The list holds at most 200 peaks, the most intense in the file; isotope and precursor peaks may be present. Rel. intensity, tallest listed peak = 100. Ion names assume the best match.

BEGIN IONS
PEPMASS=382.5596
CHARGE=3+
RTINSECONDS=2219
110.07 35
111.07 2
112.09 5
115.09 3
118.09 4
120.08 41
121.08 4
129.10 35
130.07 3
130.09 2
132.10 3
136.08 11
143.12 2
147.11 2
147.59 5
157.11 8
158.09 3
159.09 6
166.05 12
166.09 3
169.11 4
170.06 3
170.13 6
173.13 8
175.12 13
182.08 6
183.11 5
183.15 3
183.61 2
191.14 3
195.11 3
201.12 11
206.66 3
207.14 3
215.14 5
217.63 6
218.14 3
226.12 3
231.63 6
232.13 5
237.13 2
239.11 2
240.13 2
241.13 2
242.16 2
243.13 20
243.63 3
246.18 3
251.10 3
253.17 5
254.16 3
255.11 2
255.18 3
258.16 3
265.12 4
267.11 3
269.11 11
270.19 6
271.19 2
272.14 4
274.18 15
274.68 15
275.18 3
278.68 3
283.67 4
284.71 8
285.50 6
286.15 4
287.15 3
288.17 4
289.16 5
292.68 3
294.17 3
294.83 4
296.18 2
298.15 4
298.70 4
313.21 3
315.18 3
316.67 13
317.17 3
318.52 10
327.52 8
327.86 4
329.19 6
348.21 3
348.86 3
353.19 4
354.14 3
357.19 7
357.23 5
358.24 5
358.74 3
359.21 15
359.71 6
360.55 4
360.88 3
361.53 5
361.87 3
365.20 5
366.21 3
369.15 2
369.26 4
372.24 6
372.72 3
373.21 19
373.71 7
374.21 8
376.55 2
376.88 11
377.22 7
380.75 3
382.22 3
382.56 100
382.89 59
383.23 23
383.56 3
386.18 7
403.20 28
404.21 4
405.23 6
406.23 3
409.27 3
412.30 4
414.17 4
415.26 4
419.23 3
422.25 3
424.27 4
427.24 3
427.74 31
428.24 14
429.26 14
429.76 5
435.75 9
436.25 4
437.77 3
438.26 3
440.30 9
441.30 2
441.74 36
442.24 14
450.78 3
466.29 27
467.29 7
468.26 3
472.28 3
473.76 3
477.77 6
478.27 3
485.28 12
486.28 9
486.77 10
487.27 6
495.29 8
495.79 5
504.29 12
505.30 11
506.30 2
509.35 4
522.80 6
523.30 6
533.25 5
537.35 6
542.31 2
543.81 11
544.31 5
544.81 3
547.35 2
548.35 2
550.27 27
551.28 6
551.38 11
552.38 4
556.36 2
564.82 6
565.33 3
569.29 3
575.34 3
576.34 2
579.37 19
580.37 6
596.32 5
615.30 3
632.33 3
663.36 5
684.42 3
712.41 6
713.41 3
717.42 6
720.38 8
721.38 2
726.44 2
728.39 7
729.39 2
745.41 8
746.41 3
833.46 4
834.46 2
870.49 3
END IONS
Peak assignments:
175.12 → y1 +R
289.16 → y2 +N
403.20 → y3 +N
550.27 → y4 +F
663.36 → y5 +L
720.38 → y6 +G
833.46 → y7 +I
495.29 → y8²⁺ +R
313.21 → b2 +RR
157.11 → b2²⁺
242.16 → b4²⁺ +IG
298.70 → b5²⁺ +L
372.24 → b6²⁺ +F
429.26 → b7²⁺ +N
158.09 → y1-NH3
272.14 → y2-NH3
386.18 → y3-NH3
533.25 → y4-NH3
486.77 → y8-NH3²⁺
296.18 → b2-NH3
409.27 → b3-NH3
466.29 → b4-NH3
579.37 → b5-NH3
726.44 → b6-NH3
477.77 → b8-NH3²⁺
376.55 → precursor-H2O³⁺
376.88 → precursor-NH3³⁺
382.56 → precursor³⁺
440.30 → internal RIGL
112.09 → immonium R-NH3
120.08 → immonium F
121.08 → immonium F 13C
377.22 → precursor-NH3³⁺ 13C
382.89 → precursor³⁺ 13C
383.23 → precursor³⁺ 13C2
383.56 → precursor³⁺ 13C3
404.21 → y3 13C
429.76 → b7²⁺ 13C
441.30 → internal RIGL 13C
467.29 → b4-NH3 13C
478.27 → b8-NH3²⁺ 13C
487.27 → y8-NH3²⁺ 13C
495.79 → y8²⁺ 13C
551.28 → y4 13C
580.37 → b5-NH3 13C
721.38 → y6 13C
834.46 → y7 13C
Putative IDs:
1. RRIGLFNNR (firm)
Chemical formula: C49H84N20O12
Precursor mass error: -0.7 ppm
Explained intensity: 37%
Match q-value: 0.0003
Protein's organism: Homo sapiens
Order taken from the database: none

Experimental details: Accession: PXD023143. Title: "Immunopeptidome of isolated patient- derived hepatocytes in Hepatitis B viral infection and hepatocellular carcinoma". The sample comes from Homo sapiens. Sample details: extract: HLA-I bound peptides (immunoprecipitation). The workflow contained no protease digestion step. The instrument in this experiment was Orbitrap Fusion Lumos; ions were fragmented by HCD.